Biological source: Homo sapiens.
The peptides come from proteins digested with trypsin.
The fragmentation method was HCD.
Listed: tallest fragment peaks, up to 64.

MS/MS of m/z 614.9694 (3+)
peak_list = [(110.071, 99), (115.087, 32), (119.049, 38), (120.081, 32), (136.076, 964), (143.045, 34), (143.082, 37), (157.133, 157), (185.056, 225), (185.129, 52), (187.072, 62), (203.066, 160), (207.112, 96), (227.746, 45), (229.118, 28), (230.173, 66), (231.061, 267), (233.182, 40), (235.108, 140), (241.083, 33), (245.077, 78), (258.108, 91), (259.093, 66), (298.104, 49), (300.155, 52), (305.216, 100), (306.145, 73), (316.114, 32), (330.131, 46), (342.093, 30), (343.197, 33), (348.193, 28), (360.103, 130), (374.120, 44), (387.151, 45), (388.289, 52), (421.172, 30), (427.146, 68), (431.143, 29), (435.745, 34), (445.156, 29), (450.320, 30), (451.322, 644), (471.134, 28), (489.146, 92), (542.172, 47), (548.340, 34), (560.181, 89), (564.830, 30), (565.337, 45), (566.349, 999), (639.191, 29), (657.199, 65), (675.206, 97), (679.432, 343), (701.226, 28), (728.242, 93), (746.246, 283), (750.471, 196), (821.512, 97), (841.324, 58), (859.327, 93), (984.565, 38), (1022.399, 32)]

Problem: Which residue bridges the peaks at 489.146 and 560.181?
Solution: The residue mass of alanine (A) is 71.037, which matches the gap of 71.035.

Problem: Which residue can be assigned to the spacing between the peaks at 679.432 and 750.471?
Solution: That is a gap of 71.039, so it matches alanine (A) (residue mass 71.037).

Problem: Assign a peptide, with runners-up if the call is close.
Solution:
* DDEEADAIYAALDK(+304.21) (confidence 0.99)

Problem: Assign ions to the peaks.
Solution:
115.09	int. AA-28
136.08	immonium Y
143.08	int. AA
157.13	int. AI-28
185.13	int. AI
187.07	int. AD
203.07	a2
207.11	int. YA-28
229.12	int. LD
231.06	b2
235.11	int. YA
241.08	int. EE-18
245.08	int. DE
258.11	int. ADA
259.09	int. EE
298.10	int. EAD-18
300.16	int. DAI
305.22	whole tag
306.15	int. YAA
316.11	int. EAD
330.13	int. EEA
342.09	b3-18
348.19	int. AIY
360.10	b3
374.12	int. DEE
387.15	int. EADA
445.16	int. DEEA
451.32	y1
471.13	b4-18
489.15	b4
542.17	b5-18
548.34	y2-18
560.18	b5
566.35	y2
657.20	b6-18
675.21	b6
679.43	y3
728.24	b7-18
746.25	b7
750.47	y4
821.51	y5
841.32	b8-18
859.33	b8
984.57	y6
1022.40	b9

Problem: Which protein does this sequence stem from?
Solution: Pre-mRNA-processing factor 6 (PRPF6, O94906), residues 97 to 110.

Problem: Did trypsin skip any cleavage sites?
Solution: Missed cleavages: none.

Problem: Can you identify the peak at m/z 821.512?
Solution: At m/z 821.512: y5, corresponding to the last 5 residues (AALDK), charge 1+.

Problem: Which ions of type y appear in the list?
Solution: y1, y2, y3, y4, y5 and y6.